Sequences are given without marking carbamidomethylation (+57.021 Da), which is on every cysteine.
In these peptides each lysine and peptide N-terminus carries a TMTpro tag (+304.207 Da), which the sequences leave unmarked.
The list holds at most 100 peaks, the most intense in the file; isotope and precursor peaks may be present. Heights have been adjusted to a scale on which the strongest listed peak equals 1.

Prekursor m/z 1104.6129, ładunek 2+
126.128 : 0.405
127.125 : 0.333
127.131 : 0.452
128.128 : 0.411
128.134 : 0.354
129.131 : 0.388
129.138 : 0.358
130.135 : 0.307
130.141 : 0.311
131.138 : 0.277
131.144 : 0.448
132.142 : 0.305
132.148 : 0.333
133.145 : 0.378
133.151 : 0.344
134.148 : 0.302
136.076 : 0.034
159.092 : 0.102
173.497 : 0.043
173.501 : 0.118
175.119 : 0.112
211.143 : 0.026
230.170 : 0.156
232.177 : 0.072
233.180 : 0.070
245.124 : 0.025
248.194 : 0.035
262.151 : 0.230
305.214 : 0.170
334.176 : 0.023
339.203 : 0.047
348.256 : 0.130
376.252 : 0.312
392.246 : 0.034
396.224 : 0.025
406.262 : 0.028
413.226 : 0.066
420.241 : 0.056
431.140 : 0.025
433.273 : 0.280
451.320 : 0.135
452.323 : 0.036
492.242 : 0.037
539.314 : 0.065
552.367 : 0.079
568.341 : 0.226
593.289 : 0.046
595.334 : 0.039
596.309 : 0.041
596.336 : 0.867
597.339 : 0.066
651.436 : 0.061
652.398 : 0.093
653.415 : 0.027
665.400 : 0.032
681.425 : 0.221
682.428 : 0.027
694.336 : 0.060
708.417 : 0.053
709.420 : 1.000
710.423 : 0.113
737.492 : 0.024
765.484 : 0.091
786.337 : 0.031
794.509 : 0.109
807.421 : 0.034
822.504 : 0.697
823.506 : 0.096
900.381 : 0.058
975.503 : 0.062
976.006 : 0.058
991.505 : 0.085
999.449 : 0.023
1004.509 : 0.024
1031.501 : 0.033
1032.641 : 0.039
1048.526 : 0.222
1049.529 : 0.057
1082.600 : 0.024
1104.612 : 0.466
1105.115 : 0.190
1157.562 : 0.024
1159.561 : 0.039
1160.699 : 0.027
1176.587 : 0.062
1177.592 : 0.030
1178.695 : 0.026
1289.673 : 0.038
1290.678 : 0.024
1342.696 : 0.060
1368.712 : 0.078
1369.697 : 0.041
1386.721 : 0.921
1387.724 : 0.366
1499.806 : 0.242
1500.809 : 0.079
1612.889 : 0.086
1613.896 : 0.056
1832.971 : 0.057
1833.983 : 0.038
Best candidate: AGYIIPLQGPSLTTTESR [99%]
PTMs: only the fixed ones
Chemical formula: C92[13C]7H163N23[15N]2O31
Matched intensity: 88%
Bond coverage: 15 of 17
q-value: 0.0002
From protein: Lysosomal alpha-glucosidase (Gaa, Q6P7A9)
Precursor neutral mass: 2207.211 Da
Residues whose order the peaks leave open: P10-S11, T15-E16
Ion assignments:
709.420  b4
1386.721  y13
596.336  b3
822.504  b5
1104.612  precursor²⁺
127.131  reporter ion
131.144  reporter ion
128.128  reporter ion
126.128  reporter ion
129.131  reporter ion
133.145  reporter ion
1387.724  y13 isotope
129.138  reporter ion
128.134  reporter ion
133.151  reporter ion
127.125  reporter ion
132.148  reporter ion
376.252  b1
130.141  reporter ion
130.135  reporter ion
132.142  reporter ion
134.148  reporter ion
433.273  b2
131.138  reporter ion
1499.806  y14
262.151  y2
568.341  a3
1048.526  y10
681.425  a4
1105.115  precursor²⁺ isotope
305.214  tag ion
348.256  a1
710.423  b4 isotope
175.119  y1
794.509  a5
823.506  b5 isotope
1612.889  y15
991.505  y9
1500.809  y14 isotope
1368.712  y13-H2O
597.339  b3 isotope
1176.587  y11
694.336  y6
1832.971  y17
1049.529  y10 isotope
1613.896  y15 isotope
339.203  internal PLQ
593.289  y5
1369.697  y13-NH3
1159.561  y11-NH3
1032.641  b7
1833.983  y17 isotope
1289.673  y12
492.242  y4
136.076  Imm-Y
807.421  y7
1031.501  y10-NH3
1177.592  y11 isotope
682.428  a4 isotope
1160.699  b8
211.143  internal IP
396.224  internal PLQG
245.124  y2-NH3
1290.678  y12 isotope
334.176  internal GYI

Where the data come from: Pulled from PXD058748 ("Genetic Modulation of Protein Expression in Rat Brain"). Origin (species): Rattus norvegicus. Conditions of this sample: material: whole brain. Protein cleavage by trypsin. For these measurements the instrument was Orbitrap Fusion and fragmentation was done by HCD.